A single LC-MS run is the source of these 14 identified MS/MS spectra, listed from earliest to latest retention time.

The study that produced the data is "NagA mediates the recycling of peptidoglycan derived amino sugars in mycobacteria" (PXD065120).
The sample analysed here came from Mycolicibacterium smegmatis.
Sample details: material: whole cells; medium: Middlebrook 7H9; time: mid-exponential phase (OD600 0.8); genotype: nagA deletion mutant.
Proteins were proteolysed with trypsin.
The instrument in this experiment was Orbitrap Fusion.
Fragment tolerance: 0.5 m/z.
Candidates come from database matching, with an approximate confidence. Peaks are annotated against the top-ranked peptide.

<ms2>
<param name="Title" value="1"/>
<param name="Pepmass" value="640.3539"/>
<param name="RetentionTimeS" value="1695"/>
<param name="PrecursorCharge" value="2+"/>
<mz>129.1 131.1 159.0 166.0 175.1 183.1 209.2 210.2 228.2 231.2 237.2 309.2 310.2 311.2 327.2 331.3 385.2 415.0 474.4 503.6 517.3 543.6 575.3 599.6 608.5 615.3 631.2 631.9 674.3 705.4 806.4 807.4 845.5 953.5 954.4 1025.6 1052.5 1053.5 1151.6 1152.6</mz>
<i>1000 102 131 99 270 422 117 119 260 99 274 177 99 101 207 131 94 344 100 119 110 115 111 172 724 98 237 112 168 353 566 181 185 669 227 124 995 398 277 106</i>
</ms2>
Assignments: y1 (175.1); b2-H2O (210.2); b2 (228.2); b3-H2O (309.2); b3 (327.2); y3 (331.3); b4 (474.4); b5 (575.3); b6-NH3 (615.3); y7 (705.4); y8 (806.4); y8 iso1 (807.4); y9 (953.5); y9 iso1 (954.4); y10 (1052.5); y10 iso1 (1053.5); y11 (1151.6); y11 iso1 (1152.6)
Top hit: KVVFTGSTEVGR
Estimated probability: 99%
Backbone bonds with an ion: 7 of 11
Species: Mycolicibacterium smegmatis

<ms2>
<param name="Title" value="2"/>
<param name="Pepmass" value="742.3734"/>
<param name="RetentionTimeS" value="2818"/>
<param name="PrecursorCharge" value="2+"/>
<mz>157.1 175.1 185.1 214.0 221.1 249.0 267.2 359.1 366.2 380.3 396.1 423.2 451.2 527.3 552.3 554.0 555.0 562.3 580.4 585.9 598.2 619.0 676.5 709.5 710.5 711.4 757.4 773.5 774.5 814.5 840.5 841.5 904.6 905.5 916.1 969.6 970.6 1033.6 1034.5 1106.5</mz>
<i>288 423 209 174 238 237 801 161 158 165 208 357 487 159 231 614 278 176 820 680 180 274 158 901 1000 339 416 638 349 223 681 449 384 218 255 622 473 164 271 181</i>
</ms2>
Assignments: y1-H2O or a2 (157.1); y1 (175.1); b2 (185.1); b4 (451.2); a5 (552.3); b5-H2O (562.3); b5 (580.4); y10 2+ (585.9); y6 (676.5); y7 (773.5); y7 iso1 (774.5); y8 (904.6); y8 iso1 (905.5); y9 (1033.6)
Top hit: LAEHEMPGLM[+15.9949]ALR
Estimated probability: 95%
Backbone bonds with an ion: 7 of 12
Species: Mycolicibacterium smegmatis

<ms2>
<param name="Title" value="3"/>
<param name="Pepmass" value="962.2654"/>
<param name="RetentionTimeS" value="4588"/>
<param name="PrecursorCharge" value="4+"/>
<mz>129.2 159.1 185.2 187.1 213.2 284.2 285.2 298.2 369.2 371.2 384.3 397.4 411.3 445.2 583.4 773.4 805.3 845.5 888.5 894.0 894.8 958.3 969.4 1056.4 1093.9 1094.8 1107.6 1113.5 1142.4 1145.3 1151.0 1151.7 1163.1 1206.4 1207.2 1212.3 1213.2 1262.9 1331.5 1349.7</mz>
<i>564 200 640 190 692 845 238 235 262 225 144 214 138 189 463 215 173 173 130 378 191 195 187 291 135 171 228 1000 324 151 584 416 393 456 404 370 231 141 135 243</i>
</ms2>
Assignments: y1-H2O (129.2); a2 (185.2); b2 (213.2); b3 (284.2); a4 (369.2); b4 (397.4); y8 2+ (445.2); y7 (773.4); y16 2+ (845.5); y8 (888.5); y17 2+ (894.0); b10 (969.4); y32 3+ (1093.9); b23 2+ (1107.6); y34 3+ (1151.0); y24 2+ (1206.4); y36 3+ (1212.3); y25 2+ (1262.9); y26 2+ (1331.5)
Top hit: VLALLGDSVTTDHISPAGAIKPGTPAAQYLDANGVERK
Estimated probability: 90%
Backbone bonds with an ion: 13 of 37
Species: Mycolicibacterium smegmatis

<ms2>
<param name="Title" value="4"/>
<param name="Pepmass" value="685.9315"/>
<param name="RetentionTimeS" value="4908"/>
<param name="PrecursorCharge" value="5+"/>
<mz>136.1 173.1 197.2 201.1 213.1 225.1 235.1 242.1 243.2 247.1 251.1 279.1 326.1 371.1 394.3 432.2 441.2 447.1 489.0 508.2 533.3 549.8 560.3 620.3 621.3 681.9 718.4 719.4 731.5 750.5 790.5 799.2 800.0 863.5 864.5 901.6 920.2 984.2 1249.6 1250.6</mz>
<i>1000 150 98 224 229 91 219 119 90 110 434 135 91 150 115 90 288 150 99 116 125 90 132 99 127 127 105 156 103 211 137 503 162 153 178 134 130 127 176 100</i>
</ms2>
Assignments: Imm-Y (136.1); a2 (173.1); b2 (201.1); y3 (371.1); b4-H2O (447.1); y4 (508.2); b5-H2O (560.3); y5 (621.3); y12 2+ (681.9); y6 (750.5); b7 (790.5); y14 2+ (799.2); y15 2+ (863.5); y7 (864.5); y16 2+ (920.2); y18 2+ (984.2); y11 (1249.6); y11 iso1 (1250.6)
Top hit: AEYTLPDLDYDYGALEPHISGQINELHHSK
Estimated probability: 90%
Backbone bonds with an ion: 13 of 29
Species: Mycolicibacterium smegmatis

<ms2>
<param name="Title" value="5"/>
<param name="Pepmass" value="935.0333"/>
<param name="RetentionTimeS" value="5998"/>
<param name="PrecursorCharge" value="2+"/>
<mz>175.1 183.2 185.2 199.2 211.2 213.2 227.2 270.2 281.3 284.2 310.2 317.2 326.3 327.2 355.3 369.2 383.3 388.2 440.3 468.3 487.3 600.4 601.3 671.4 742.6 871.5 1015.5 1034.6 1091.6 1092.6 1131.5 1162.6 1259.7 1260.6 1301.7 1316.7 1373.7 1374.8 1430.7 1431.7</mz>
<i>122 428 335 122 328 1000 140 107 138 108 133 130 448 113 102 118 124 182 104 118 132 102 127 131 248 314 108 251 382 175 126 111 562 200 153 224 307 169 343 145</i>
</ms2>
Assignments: y1 (175.1); a2 (185.2); b2 (213.2); y3 (317.2); b3 (326.3); y4 (388.2); a5 (468.3); y5 (487.3); y6 (600.4); y7 (671.4); y8 (742.6); y9 (871.5); y10 (1034.6); y11 (1091.6); y11 iso1 (1092.6); y12 (1162.6); y13 (1259.7); y13 iso1 (1260.6); y14 (1316.7); y15 (1373.7); y15 iso1 (1374.8); y16 (1430.7); y16 iso1 (1431.7)
Top hit: IVILGGGPAGYEAALVAAAR
Estimated probability: 99%
Backbone bonds with an ion: 17 of 19
Species: Mycolicibacterium smegmatis

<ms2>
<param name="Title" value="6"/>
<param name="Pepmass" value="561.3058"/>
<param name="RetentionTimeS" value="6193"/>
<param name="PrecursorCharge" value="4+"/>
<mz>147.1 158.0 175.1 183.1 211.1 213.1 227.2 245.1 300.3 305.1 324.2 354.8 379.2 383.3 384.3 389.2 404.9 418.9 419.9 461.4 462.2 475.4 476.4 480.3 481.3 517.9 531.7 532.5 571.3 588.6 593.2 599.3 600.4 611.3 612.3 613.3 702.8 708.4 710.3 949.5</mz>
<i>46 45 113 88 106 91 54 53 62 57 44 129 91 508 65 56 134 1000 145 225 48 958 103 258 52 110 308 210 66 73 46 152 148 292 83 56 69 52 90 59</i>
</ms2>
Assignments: y1-NH3 (158.0); y1 (175.1); y2-NH3 (305.1); b6 2+ or b10 3+ (354.8); y3 (379.2); b7 2+ (383.3); b8 2+ (418.9); b9 2+ (475.4); y4 (480.3); y4 iso1 (481.3); b10 2+ (531.7); b5 (571.3); y5-H2O (593.2); y5 (611.3); y5 iso1 (612.3); b6 (708.4); y6 (710.3); b9 (949.5)
Top hit: RITAEHGALLILDEVMTGFR
Estimated probability: 99%
Backbone bonds with an ion: 11 of 19
Species: Mycolicibacterium smegmatis

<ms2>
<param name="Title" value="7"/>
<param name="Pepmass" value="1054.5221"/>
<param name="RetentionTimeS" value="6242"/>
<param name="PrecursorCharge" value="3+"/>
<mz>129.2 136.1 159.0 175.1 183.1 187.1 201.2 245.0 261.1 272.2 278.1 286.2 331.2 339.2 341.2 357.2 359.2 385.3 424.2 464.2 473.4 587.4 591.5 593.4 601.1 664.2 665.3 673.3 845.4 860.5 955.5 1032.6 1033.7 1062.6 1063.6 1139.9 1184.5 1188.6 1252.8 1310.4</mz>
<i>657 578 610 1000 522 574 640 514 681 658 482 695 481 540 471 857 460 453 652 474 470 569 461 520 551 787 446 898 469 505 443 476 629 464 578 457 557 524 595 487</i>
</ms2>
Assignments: y1-H2O (129.2); a2 (201.2); y4 (464.2); b5 (587.4); y5 (593.4); b11 2+ (601.1); y6 (664.2); y6 iso1 (665.3); y10 (1062.6)
Top hit: EVETKEQIAATAGISAGDQSIGDLIAEAMDK
Estimated probability: 90%
Backbone bonds with an ion: 6 of 30
Species: Mycolicibacterium smegmatis

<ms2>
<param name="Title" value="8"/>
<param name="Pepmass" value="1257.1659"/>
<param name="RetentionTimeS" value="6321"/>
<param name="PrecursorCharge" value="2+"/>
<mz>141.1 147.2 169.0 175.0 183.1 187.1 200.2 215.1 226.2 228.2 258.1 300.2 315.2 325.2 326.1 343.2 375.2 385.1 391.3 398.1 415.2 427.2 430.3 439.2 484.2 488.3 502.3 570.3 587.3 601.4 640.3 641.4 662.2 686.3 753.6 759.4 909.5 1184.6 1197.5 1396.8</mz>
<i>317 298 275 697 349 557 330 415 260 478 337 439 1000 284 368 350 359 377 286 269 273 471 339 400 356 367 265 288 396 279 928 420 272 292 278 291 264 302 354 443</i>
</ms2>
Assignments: y1 (175.0); a2 (187.1); b2 (215.1); y3 (375.2); y5-NH3 (570.3); y5 (587.3); y6 or b7-H2O (686.3); y11 (1184.6); y13 (1396.8)
Top hit: TIVFSGVAGGLDPDLNVGDVIVAER
Estimated probability: 90%
Backbone bonds with an ion: 6 of 24
Species: Mycolicibacterium smegmatis

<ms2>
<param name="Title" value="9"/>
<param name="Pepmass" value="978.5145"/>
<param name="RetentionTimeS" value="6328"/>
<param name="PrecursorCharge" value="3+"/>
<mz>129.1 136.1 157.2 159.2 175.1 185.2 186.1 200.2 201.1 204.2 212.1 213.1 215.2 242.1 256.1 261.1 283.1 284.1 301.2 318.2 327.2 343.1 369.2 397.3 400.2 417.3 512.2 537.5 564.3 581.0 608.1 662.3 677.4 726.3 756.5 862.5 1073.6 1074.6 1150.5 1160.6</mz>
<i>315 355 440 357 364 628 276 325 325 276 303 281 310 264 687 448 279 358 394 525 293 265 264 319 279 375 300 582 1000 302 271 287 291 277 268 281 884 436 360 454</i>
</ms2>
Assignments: y1-H2O (129.1); a2 (157.2); b2 (185.2); y2 (204.2); b3 (256.1); y5 2+ (283.1); y3 (318.2); b4 (327.2); y4-NH3 (400.2); y4 (417.3); y10 2+ (537.5); y5 (564.3); y11 2+ (581.0); y6 (677.4); y10 (1073.6); y10 iso1 (1074.6); y11 (1160.6)
Top hit: ALAAGASTAM[+15.9949]LGSLLAGTAESPGELIFVNGK
Estimated probability: 90%
Backbone bonds with an ion: 10 of 30
Species: Mycolicibacterium smegmatis

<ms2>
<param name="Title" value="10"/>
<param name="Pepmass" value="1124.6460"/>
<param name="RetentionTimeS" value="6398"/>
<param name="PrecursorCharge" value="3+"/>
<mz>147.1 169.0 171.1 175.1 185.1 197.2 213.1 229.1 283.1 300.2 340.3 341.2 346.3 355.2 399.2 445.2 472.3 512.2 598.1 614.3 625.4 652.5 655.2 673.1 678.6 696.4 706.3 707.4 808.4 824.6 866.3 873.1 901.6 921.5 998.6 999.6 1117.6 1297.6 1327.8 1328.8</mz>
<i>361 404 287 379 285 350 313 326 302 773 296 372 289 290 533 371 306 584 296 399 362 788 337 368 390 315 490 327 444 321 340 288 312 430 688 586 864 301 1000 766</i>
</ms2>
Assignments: b2 (171.1); y1 (175.1); b3 (300.2); y3-H2O (341.2); b4 (399.2); b5 (512.2); b6 (625.4); y6 (652.5); b7 (696.4); y8 or b18 2+ (808.4); b9 (824.6); y9 (921.5); y11 (1117.6); y13 (1327.8); y13 iso1 (1328.8)
Top hit: GIEVIIAGAGGAAHLPGMVASATPLPVIGVPVPLAR
Estimated probability: 90%
Backbone bonds with an ion: 12 of 35
Species: Mycolicibacterium smegmatis

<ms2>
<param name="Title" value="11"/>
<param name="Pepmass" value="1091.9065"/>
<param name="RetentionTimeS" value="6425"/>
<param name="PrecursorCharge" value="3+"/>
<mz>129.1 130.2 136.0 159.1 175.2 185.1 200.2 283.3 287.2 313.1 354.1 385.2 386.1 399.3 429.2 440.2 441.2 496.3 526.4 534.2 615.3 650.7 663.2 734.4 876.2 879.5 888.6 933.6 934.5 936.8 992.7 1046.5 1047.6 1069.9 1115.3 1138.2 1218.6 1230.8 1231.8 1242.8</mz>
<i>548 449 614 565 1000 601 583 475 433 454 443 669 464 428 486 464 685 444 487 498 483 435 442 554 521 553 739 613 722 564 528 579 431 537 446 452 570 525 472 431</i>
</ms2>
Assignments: y1 (175.2); b4 (385.2); b7 (734.4); y9 (933.6); b19 2+ (936.8); y10 (1046.5); y10 iso1 (1047.6); y12 (1218.6)
Top hit: DVLGVLHPGEHGSTFGGNPLATAIGSTVVAMLR
Estimated probability: 90%
Backbone bonds with an ion: 7 of 32

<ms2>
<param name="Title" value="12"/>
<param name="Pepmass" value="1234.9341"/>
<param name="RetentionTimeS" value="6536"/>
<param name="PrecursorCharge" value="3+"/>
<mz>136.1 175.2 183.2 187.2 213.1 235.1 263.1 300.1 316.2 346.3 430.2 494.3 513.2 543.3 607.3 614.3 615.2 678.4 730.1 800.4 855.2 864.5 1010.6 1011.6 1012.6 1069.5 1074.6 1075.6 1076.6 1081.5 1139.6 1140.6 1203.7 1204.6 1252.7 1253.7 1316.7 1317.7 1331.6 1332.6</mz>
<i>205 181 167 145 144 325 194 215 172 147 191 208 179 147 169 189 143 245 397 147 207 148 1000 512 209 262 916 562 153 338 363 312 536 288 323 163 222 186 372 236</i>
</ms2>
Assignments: Imm-Y (136.1); y1 (175.2); a2 (235.1); b2 (263.1); b3-H2O (346.3); y4 (494.3); y5 (607.3); y6 (678.4); y8 (864.5); y10 (1074.6); y10 iso1 (1075.6); y11 (1203.7); y11 iso1 (1204.6); y12 (1316.7); y12 iso1 (1317.7); b12 (1331.6); b12 iso1 (1332.6)
Top hit: YVTIDDDMAHAVPDSISDDAAALLEPLSVAIATM[+15.9949]R
Estimated probability: 90%
Backbone bonds with an ion: 10 of 34

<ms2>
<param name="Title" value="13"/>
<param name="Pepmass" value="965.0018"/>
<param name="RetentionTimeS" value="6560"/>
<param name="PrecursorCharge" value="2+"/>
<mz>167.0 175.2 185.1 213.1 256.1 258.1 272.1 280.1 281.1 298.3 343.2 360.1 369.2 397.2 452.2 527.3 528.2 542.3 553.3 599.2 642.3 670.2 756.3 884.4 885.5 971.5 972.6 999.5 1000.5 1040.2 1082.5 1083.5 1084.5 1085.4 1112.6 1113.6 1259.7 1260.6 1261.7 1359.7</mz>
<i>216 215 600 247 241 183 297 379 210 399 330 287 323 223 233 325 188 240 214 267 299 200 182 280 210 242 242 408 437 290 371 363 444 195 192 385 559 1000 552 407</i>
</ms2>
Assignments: y1 (175.2); b2-H2O (185.1); b3-H2O (256.1); y2 (272.1); y3 (343.2); y5 (527.3); b6-H2O (553.3); y6 (642.3); b7 (670.2); y8 (884.4); y9 (999.5); y10 (1112.6); y11 (1259.7)
Top hit: DSAPSLVFLDEIDALAPR
Estimated probability: 99%
Backbone bonds with an ion: 9 of 17
Species: Mycolicibacterium smegmatis

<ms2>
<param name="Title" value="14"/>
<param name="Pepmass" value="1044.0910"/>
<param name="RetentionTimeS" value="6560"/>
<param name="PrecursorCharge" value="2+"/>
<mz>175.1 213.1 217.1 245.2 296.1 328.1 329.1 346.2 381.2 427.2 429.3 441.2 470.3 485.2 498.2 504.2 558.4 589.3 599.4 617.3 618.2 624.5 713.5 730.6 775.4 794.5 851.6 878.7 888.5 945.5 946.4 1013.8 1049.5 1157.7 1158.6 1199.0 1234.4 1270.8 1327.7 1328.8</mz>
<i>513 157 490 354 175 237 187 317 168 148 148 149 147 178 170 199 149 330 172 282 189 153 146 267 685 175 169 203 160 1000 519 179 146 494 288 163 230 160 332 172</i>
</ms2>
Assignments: y1 (175.1); b3-H2O (296.1); y4-H2O (470.3); b5 (558.4); y5 (589.3); y7 (775.4); y17-H2O 2+ (878.7); y8 (888.5); y9 (945.5); y9 iso1 (946.4); y11 (1157.7); y11 iso1 (1158.6); y12 (1270.8); y13 (1327.7); y13 iso1 (1328.8)
Top hit: LSIPFTTGLLVGIGETLAER
Estimated probability: 90%
Backbone bonds with an ion: 9 of 19